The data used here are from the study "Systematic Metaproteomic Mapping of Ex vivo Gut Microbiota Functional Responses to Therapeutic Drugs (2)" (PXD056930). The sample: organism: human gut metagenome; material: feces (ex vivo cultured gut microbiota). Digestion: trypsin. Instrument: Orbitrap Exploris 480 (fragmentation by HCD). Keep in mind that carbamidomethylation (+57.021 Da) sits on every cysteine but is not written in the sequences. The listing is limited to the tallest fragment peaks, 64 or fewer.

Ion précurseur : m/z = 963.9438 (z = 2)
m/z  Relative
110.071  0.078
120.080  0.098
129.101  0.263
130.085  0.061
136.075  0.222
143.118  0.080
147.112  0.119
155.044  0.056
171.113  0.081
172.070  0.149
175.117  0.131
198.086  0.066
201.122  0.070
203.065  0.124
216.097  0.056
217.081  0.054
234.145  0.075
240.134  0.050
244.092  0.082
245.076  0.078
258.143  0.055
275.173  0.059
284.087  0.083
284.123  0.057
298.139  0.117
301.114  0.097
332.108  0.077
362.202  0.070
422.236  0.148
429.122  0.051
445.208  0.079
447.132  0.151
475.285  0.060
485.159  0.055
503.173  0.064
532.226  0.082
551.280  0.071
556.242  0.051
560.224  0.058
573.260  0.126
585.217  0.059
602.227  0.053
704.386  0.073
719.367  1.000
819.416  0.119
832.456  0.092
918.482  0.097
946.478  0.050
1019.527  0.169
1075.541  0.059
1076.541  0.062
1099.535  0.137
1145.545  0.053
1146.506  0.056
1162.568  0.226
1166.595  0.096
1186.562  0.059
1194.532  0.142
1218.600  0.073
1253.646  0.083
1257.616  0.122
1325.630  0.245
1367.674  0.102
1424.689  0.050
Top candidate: GNESDVYSNEIPAEFQK [99%]
Molecular formula: C83H123N21O32
Calculated mass: 1925.8643 Da
Cleavages seen: 12 of 16
Observed mass: 1925.873 Da
Fragment assignments:
| m/z | ion |
|---|---|
| 120.080 | Imm-F |
| 129.101 | y1-H2O |
| 130.085 | y1-NH3 |
| 136.075 | Imm-Y |
| 147.112 | y1 |
| 155.044 | b2-NH3 |
| 172.070 | b2 |
| 203.065 | int SD |
| 216.097 | int NE-CO |
| 217.081 | int ES |
| 244.092 | int NE |
| 258.143 | y2-NH3 |
| 275.173 | y2 |
| 284.087 | b3-NH3 |
| 298.139 | int PAE |
| 301.114 | b3 |
| 332.108 | int ESD |
| 422.236 | y3 |
| 445.208 | int PAEF |
| 485.159 | b5-H2O |
| 503.173 | b5 |
| 551.280 | y4 |
| 573.260 | int PAEFQ |
| 585.217 | b6-NH3 |
| 719.367 | y6 |
| 832.456 | y7 |
| 1075.541 | y9 |
| 1076.541 | y9 M+1 |
| 1145.545 | y10-NH3 |
| 1162.568 | y10 |
| 1325.630 | y11 |
| 1424.689 | y12 |